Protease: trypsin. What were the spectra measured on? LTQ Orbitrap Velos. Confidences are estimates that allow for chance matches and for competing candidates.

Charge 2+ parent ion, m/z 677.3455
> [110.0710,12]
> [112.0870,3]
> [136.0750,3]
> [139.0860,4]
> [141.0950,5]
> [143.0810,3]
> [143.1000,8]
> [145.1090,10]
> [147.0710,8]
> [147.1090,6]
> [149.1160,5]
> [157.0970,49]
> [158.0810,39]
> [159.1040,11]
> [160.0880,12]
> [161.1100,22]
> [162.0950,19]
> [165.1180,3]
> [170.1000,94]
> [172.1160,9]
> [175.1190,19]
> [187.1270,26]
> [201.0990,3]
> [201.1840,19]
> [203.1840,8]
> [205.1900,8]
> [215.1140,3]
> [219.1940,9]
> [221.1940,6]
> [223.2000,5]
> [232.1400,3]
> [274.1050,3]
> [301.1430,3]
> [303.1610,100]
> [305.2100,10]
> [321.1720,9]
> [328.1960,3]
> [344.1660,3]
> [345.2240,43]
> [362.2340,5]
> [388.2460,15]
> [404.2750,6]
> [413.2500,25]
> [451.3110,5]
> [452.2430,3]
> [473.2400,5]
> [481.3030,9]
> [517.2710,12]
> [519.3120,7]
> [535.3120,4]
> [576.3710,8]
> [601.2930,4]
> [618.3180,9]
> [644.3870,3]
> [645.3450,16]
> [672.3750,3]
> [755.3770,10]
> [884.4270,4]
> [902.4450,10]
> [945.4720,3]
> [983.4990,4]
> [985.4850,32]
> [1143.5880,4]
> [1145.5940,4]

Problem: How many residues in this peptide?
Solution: It has 9 residues.

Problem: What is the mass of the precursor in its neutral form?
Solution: The calculation (m/z − 1.00728) × 2 returns 1352.676 Da.

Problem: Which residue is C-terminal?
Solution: Residue: arginine (R).

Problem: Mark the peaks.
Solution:
y1: 175.12
y2: 232.14
y3: 345.22
y5: 517.27
y6: 618.32
y7: 755.38
y8: 902.45
b1: 452.24
y2-NH3: 215.11
y3-NH3: 328.20
y6-NH3: 601.29
y8-H2O: 884.43
b3-CH4SO: 672.38
b6-CH4SO: 945.47
prec-CH4SO^2: 645.35
Imm-H: 110.07
Imm-R-NH3: 112.09
tag ion: 305.21

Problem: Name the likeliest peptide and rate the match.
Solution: (itraq8)-M(ox)FHTGDLGR [confident]

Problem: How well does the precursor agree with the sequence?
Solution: That is an error of -3.6 ppm, since the calculated m/z is 677.3480.

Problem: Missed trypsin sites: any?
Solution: None.

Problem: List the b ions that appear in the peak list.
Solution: b1.